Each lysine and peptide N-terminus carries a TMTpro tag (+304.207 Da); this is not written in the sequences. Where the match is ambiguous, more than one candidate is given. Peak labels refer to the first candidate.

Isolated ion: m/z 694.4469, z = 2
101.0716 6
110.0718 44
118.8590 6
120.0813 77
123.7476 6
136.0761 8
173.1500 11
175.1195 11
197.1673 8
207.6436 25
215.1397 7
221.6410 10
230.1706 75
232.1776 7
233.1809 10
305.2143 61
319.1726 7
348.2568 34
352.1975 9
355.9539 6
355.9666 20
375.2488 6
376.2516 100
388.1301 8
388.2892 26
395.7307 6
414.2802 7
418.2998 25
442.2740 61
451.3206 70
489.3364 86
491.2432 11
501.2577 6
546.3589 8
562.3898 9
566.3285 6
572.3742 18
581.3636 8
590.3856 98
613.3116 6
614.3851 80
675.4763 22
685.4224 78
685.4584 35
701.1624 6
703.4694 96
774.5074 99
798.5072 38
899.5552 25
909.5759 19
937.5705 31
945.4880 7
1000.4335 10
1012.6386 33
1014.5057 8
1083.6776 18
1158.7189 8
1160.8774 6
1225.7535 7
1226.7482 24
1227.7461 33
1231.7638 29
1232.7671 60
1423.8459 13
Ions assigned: 451.3206 y_1; 614.3851 y_2; 685.4224 y_3; 798.5072 y_4; 899.5552 y_5; 1012.6386 y_6; 376.2516 b_1; 489.3364 b_2; 590.3856 b_3; 703.4694 b_4; 774.5074 b_5; 937.5705 b_6; 572.3742 b_3-H2O; 685.4584 b_4-H2O; 348.2568 a_1; 562.3898 a_3; 675.4763 a_4; 909.5759 a_6; 215.1397 LT internal; 136.0761 Y immonium; 305.2143 cleaved tag
Proposed peptide: ALTLAYK
Match confidence: 99%
Other possibilities: none in contention
Intensity explained: 58%
Cleavages seen: 6 of 6
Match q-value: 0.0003
Source protein: Bile salt-activated lipase (Cel, Q64285)
Taxon: Mus musculus
Measured neutral mass: 1386.879 Da
Residues the ladder does not order: none

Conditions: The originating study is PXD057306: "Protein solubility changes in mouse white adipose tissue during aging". This one is from Mus musculus. Sample details: run type: fraction series; material: white adipose tissue; fraction: basic pH reverse phase fraction 40. Digest: trypsin. MS/MS on Q Exactive HF, fragmentation by HCD.